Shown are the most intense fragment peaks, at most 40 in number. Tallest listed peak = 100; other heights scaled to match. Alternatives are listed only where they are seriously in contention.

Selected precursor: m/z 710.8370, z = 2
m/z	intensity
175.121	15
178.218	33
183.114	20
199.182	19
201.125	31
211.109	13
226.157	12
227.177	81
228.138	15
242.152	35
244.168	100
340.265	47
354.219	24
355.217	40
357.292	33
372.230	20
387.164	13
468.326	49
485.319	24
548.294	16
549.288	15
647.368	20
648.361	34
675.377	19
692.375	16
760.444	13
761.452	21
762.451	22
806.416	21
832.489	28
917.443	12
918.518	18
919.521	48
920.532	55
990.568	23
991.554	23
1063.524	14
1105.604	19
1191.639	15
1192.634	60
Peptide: EVEEQMDAIQTK
P(correct): 90%
Modified residues: none
Elemental formula: C58H97N15O24S
Protein match: Tubulin beta chain (TUBB1, Q84TG9)
Location: 325-336
Stretches of unproven order: E1-E3, E4-Q5, D7-K12
Fragment assignments: 201.13 = a2; 211.11 = b2-H2O; 675.38 = y6; 806.42 = y7; 917.44 = y8-NH3; 1063.52 = y9

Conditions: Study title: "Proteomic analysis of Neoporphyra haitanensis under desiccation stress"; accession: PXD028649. The sample is from Pyropia haitanensis. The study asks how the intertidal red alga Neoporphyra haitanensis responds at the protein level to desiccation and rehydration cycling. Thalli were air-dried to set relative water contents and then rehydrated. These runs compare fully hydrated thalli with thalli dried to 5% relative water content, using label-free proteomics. Experimental condition: material: thalli; treatment: hydrated (control). Digested with trypsin. Fragment spectra were generated by HCD and measured on Orbitrap Fusion Lumos.